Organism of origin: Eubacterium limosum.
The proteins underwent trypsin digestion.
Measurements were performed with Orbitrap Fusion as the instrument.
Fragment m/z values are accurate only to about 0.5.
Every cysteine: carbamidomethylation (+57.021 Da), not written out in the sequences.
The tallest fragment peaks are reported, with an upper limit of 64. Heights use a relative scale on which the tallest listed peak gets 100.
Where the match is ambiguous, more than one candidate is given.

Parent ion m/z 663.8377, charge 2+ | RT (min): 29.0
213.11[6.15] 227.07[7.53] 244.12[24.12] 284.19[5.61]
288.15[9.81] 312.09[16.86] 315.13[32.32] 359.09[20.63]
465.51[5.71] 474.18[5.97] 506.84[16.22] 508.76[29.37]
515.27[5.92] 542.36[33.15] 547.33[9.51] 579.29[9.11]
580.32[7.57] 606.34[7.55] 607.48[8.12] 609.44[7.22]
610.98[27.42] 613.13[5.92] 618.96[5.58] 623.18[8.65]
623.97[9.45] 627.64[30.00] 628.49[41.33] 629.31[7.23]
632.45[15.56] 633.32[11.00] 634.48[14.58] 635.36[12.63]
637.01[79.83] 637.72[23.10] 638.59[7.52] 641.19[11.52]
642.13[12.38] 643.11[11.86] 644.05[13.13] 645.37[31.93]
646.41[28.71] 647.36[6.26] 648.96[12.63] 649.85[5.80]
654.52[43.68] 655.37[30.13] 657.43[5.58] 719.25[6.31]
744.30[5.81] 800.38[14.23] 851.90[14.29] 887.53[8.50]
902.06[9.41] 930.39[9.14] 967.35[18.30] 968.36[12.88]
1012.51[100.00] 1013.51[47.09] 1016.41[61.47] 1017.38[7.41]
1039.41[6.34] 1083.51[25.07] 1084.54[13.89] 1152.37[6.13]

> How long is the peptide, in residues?
12 residues.

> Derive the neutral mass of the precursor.
1325.661 Da, which is the difference m/z − 1.00728 multiplied by 2.

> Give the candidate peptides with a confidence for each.
DQAPDGDINILR, probability 99%

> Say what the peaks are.
y9 at 1012.51, y9 13C at 1013.51, prec-H2O++ at 654.52, y5 at 628.49, y10++ at 542.36, b3 at 315.13, y10 at 1083.51, b2 at 244.12, y9++ at 506.84, y7 at 800.38, y10 13C at 1084.54, y2 at 288.15, y11++ at 606.34, b2-NH3 at 227.07, y5 13C at 629.31, b10 at 1039.41, b11 at 1152.37, y4 at 515.27

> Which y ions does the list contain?
y2, y4, y5, y7, y9, y10 and y11.

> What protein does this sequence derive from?
CRISPR-associated helicase Cas3 (cas3, A0ABT5UU26), residues 288 to 299; number of other genes with the same peptide: 2.